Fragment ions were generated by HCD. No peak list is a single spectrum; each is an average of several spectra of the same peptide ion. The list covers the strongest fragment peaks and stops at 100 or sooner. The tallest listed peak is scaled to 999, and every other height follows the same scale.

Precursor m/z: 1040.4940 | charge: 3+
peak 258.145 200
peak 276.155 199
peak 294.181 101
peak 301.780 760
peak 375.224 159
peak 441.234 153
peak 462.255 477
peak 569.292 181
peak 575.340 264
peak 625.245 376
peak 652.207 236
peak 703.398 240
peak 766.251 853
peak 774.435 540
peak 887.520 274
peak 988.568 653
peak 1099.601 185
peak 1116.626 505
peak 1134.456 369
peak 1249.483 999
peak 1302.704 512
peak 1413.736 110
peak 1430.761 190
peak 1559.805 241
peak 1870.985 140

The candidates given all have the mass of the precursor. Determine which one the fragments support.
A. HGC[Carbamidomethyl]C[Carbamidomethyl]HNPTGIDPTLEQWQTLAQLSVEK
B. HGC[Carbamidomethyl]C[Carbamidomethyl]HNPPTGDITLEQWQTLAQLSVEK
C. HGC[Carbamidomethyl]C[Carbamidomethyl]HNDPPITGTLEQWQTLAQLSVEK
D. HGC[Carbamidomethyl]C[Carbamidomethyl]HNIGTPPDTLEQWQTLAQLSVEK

The answer is A, HGC[Carbamidomethyl]C[Carbamidomethyl]HNPTGIDPTLEQWQTLAQLSVEK.

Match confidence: 99%
Peaks accounted for: 258.145 is y2-18, 276.155 is y2, 375.224 is y3, 441.234 is internal PTLE, 462.255 is y4, 569.292 is internal PTLEQ, 575.340 is y5, 625.245 is b11^2, 652.207 is b5, 703.398 is y6, 766.251 is b6, 774.435 is y7, 887.520 is y8, 988.568 is y9, 1099.601 is y10-17, 1116.626 is y10, 1134.456 is b10, 1249.483 is b11, 1302.704 is y11, 1413.736 is y12-17, 1430.761 is y12, 1559.805 is y13, 1870.985 is y16